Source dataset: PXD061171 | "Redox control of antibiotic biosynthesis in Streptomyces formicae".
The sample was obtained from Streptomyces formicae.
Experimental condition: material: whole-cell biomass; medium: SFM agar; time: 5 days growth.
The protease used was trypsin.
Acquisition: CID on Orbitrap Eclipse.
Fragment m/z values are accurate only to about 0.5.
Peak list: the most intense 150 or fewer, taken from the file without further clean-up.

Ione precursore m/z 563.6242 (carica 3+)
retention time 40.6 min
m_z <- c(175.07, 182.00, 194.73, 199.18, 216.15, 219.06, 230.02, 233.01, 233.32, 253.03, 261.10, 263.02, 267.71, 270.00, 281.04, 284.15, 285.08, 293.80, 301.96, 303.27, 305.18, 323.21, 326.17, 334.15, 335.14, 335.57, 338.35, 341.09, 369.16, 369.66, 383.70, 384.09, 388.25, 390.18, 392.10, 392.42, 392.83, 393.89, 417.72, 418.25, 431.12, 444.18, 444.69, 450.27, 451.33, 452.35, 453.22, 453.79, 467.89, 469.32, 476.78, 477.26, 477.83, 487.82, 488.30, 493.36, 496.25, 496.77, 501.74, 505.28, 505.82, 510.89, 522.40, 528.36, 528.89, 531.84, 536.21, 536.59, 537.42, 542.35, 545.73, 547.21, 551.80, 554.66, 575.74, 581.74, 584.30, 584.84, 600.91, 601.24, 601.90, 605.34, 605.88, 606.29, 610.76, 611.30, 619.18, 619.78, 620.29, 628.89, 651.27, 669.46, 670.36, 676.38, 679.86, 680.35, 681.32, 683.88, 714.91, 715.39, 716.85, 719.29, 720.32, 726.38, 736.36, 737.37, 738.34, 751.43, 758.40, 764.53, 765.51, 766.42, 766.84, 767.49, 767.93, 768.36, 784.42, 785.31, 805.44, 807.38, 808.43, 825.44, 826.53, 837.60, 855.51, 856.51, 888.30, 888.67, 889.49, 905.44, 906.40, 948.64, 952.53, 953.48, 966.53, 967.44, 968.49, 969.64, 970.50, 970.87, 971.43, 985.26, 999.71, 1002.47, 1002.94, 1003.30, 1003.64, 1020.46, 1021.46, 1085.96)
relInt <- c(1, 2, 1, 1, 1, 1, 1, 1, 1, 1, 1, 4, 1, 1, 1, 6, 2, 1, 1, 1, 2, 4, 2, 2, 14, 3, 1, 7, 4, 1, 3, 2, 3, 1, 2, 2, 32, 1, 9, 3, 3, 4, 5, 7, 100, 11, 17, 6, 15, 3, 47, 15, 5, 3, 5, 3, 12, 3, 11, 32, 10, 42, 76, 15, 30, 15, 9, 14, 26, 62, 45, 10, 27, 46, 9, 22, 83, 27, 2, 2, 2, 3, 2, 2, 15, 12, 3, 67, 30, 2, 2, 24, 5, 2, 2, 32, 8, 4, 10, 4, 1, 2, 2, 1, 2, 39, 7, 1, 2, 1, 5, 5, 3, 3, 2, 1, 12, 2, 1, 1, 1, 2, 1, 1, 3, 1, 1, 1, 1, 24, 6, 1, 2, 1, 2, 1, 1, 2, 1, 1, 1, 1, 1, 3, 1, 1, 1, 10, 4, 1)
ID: (+304.21)-SC(+57.02)QGPADM(+15.99)AK(+304.21), 0.99
Calculated monoisotopic mass: 1687.8519 Da; Precursor mass error: -0.7 ppm; Bonds covered: 7 of 9; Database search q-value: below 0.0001; Taxon: Streptomyces formicae
Interpreted peaks:
ion	m/z
y1	451.33
b8++	584.30
y2	522.40
b9++	619.78
y6++	476.78
b7++	510.89
b4	737.37
y4++	392.83
b3	680.35
y7++	505.28
y3	669.46
b6	905.44
b6++	453.22
b9-H2O++	610.76
y6-H2O++	467.89
y3++	335.14
y4	784.42
y7-H2O++	496.25
y1 M+1	452.35
b7-H2O++	501.74
b7	1020.46
b5++	417.72
b3 M+1	681.32
b4 M+1	738.34
b6 M+1	906.40
y3 M+1	670.36
y4-H2O	766.42
b7 M+1	1021.46
b7-H2O	1002.47
y5	855.51
y4 M+1	785.31
y5 M+1	856.51